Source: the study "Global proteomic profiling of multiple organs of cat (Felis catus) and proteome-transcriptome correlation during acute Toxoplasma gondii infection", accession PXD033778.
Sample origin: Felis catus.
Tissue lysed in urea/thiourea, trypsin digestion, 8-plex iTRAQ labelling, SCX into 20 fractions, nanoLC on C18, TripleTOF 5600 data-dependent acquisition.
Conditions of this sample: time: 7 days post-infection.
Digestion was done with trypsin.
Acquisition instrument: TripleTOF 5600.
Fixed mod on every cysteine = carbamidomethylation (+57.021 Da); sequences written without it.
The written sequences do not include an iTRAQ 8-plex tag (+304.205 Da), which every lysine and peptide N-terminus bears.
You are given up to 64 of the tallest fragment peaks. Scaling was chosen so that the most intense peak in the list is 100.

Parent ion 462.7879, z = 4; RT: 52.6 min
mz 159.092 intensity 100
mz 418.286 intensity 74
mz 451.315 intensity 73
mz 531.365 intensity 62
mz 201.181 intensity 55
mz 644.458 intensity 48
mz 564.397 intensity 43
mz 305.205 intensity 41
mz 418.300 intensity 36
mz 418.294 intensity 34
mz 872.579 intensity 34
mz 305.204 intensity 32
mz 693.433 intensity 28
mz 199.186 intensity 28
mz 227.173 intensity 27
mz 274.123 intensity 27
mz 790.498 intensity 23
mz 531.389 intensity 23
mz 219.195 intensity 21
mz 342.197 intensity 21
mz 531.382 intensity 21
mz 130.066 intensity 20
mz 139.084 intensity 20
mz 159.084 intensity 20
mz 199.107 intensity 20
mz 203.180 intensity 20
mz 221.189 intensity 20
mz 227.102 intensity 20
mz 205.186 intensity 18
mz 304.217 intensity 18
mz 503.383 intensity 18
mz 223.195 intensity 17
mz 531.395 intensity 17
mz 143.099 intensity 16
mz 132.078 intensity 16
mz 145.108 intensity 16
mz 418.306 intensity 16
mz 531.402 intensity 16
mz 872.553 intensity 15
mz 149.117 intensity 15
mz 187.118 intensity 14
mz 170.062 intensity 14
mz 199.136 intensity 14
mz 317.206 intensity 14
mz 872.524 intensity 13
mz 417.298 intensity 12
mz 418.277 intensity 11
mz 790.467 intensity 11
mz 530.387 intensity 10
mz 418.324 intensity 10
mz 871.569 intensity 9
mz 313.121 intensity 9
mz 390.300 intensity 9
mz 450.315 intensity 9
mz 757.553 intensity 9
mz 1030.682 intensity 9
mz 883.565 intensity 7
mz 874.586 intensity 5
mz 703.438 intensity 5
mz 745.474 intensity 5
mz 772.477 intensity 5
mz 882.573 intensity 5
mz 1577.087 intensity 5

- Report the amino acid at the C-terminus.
  Lysine [K].

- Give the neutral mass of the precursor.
  Taking the proton mass 1.00728 off the m/z and then multiplying by 4 gives 1847.122 Da.

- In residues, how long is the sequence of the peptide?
  The peptide is 10 residues long.

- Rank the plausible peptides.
  * LLLIDWPELK, confident, 99%

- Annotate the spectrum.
  159.092 W immonium; 451.315 y1; 644.458 b3; 564.397 y2; 418.294 b1; 872.579 b5; 693.433 y3; 790.498 y4; 531.382 b2; 503.383 a2; 390.300 a1; 757.553 b4; 772.477 y4-H2O

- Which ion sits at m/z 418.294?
  m/z 418.294 = b1; the first residue (L), charge 1+.

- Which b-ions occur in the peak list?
  b1, b2, b3, b4 and b5.

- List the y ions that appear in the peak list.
  y1, y2, y3 and y4.